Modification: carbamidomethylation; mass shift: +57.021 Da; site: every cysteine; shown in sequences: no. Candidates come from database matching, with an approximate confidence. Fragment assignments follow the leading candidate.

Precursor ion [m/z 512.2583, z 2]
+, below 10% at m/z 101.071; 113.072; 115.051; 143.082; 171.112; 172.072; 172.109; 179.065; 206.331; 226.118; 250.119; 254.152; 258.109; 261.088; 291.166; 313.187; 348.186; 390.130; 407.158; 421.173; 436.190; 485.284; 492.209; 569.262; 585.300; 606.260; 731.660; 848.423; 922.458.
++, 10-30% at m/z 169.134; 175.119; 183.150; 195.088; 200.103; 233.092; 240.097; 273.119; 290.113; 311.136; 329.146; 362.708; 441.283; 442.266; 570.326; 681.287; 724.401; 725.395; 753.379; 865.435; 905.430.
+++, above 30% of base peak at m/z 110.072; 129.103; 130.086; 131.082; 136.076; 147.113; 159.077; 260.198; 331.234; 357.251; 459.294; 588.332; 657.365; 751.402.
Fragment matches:
ion	m/z
y1	147.113
y2	260.198
y3	331.234
y4	459.294
y5	588.332
y6	751.402
y7	865.435
y8	922.458
b2	159.077
b3	273.119
b4	436.190
y1-H2O	129.103
y1-NH3	130.086
y4-H2O	441.283
y4-NH3	442.266
y5-H2O	570.326
y7-NH3	848.423
y8-NH3	905.430
a2	131.082
int GN	172.072
int QA-CO	172.109
int QA	200.103
int EQ-H2O	240.097
int EQ	258.109
int EQA-H2O	311.136
int QAL	313.187
int EQA	329.146
int NYE	407.158
int YEQ	421.173
int YEQA	492.209
Q immonium	101.071
Y immonium	136.076
Call: TGNYEQALK
Chance of being right: 99%
Modified residues: none
Mass error: -1.2 ppm
Share of listed intensity explained: 66%
Cleavages seen: 8 of 8
Protein match: Protein phosphatase 2C homolog 2 (NCU04600, V5INS2)
Location: 95-103
Protein's organism: Neurospora crassa
Stretches of unproven order: none

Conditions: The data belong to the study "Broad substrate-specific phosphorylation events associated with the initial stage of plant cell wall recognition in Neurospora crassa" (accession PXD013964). Derived from Neurospora crassa. Sample details: strain: FGSC 2489; genotype: wild type; medium: Vogel's salts, pre-grown on 2% sucrose; treatment: D-galacturonic acid + L-rhamnose; dose: 1 mM each; time: 2 minute. Peptides were produced with trypsin as the protease. Tandem mass spectra were obtained on Q Exactive.